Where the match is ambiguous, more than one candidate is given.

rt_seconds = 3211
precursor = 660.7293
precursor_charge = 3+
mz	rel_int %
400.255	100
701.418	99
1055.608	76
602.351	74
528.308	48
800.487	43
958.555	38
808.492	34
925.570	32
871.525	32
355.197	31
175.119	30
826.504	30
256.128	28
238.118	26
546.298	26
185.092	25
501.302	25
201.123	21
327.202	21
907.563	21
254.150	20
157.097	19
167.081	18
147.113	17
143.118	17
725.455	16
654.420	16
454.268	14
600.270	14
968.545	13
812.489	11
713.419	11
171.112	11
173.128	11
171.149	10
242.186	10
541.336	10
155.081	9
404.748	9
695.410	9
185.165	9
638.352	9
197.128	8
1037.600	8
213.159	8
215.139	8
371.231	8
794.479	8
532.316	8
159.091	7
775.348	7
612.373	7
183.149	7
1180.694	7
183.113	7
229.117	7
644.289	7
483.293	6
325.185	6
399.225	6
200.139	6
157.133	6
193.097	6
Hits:
1) IKELGLATVPSAVVTTPGVK - 99%
Modifications: none | Matched intensity: 80% | Cleavages seen: 15 of 19 | Precursor neutral mass: 1979.166 Da | Stretches of unproven order: I1-K2, L4-G5, P17-V19
Peak annotations: int(LG-CO) 143.12, y1 147.11, int(PG) 155.08, int(GV) 157.10, int(PS-H2O) 167.08, int(LG) 171.11, int(TV-CO) 173.13, int(TV-H2O) 183.11, int(PS) 185.09, int(VP) 197.13, int(TV) 201.12, int(PSA-H2O) 238.12, b2 242.19, int(PGV) 254.15, int(PSA) 256.13, int(VPSA) 355.20, b3 371.23, int(VTTP) 399.23, y4 400.26, b8-H2O 2+ 404.75, int(PSAVV) 454.27, y5-H2O 483.29, y5 501.30, y11 2+ 528.31, b5 541.34, y6 602.35, b6 654.42, y7 701.42, b7 725.46, y8 800.49, b8-H2O 808.49, b8 826.50, y9 871.53, b9-H2O 907.56, b9 925.57, y10 958.56, y11-H2O 1037.60, y11 1055.61, b12 1180.69

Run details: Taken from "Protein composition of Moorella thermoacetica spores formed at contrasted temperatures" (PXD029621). The biological material was derived from Moorella thermoacetica ATCC 39073. Digested with trypsin. Fragment spectra were generated by HCD and measured on Exactive Plus.